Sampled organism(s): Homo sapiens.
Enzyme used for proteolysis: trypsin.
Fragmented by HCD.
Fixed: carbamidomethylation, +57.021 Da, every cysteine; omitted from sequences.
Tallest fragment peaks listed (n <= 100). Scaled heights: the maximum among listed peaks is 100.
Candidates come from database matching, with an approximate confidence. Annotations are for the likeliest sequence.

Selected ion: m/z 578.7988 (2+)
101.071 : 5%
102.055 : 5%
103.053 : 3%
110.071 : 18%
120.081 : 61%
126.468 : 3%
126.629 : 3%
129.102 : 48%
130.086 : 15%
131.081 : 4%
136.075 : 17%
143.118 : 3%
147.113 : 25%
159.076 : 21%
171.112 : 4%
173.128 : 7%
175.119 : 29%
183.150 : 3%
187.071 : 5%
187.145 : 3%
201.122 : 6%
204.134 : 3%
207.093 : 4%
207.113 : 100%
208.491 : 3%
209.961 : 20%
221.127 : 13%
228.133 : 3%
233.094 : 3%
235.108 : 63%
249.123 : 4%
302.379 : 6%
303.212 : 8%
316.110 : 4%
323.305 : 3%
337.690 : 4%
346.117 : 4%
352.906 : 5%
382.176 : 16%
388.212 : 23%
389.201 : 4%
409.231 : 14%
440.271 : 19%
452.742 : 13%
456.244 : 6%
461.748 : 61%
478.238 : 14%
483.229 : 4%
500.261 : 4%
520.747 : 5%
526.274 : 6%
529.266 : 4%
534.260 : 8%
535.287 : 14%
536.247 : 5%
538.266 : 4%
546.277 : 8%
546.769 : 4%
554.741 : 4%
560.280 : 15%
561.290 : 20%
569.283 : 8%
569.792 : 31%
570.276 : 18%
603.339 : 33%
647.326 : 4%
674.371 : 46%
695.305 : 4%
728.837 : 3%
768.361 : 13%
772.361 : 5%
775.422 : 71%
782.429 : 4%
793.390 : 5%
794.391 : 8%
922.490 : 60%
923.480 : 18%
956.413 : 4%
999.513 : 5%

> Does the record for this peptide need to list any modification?
Nope.

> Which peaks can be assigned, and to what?
y1 at 147.113; y2 at 303.212; y3 at 440.271; y4 at 603.339; y5 at 674.371; y5(2+) at 337.690; y6 at 775.422; y6(2+) at 388.212; y7 at 922.490; y7(2+) at 461.748; y8(2+) at 535.287; b2 at 235.108; b3 at 382.176; b4 at 483.229; y1-H2O at 129.102; y1-NH3 at 130.086; y7-H2O(2+) at 452.742; y8-H2O(2+) at 526.274; b5-H2O at 536.247; a2 at 207.113; prec-H2O(2+) at 569.792; prec-NH3(2+) at 570.276; internal FT-CO at 221.127; internal FT at 249.123; immonium H at 110.071; immonium F at 120.081; immonium Y at 136.075

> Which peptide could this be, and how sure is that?
SFFTAYHRK, probability 0.99

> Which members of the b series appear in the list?
b2, b3 and b4.

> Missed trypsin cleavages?
1 missed, following R8.